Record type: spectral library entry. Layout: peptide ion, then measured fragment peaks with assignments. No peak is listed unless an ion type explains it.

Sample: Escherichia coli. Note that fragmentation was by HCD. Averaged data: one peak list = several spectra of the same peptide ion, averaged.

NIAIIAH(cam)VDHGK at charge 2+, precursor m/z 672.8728
[110.072, 47] imm. H, [129.102, 38] y1-H2O, [130.086, 15] y1-NH3, [147.113, 25] y1, [186.124, 8] y2-H2O, [200.139, 100] a2, [204.135, 28] y2, [228.135, 75] b2,
[299.171, 75] b3, [341.192, 20] y3, [412.256, 19] b4, [456.217, 13] y4, [523.791, 11] y9 2+, [555.289, 9] y5, [559.309, 34] y10 2+, [663.869, 11] parent-H2O 2+,
[749.370, 21] y6, [820.405, 38] y7, [915.472, 9] y8-H2O, [933.492, 49] y8, [1004.559, 11] b9, [1046.576, 25] y9, [1117.612, 49] y10
Assignment confidence: 99%

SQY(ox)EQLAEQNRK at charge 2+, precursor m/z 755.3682
[129.102, 17] y1-H2O, [136.076, 7] imm. Y, [147.113, 11] y1, [199.072, 11] b2-NH3, [216.098, 100] b2, [309.109, 11] int. Y(ox)E, [395.156, 17] b3, [417.258, 8] y3,
[485.262, 6] y8-NH3 2+, [524.200, 10] b4, [545.317, 18] y4, [558.295, 9] y9 2+, [639.313, 7] y10-NH3 2+, [647.822, 35] y10 2+, [674.358, 28] y5, [703.341, 7] y11-NH3 2+,
[728.363, 8] y6-NH3, [745.394, 66] y6, [746.855, 15] parent-NH3 2+, [858.478, 42] y7, [969.508, 8] y8-NH3, [986.537, 38] y8, [1115.580, 38] y9, [1277.608, 9] y10-NH3,
[1294.638, 46] y10
Assignment confidence: 99%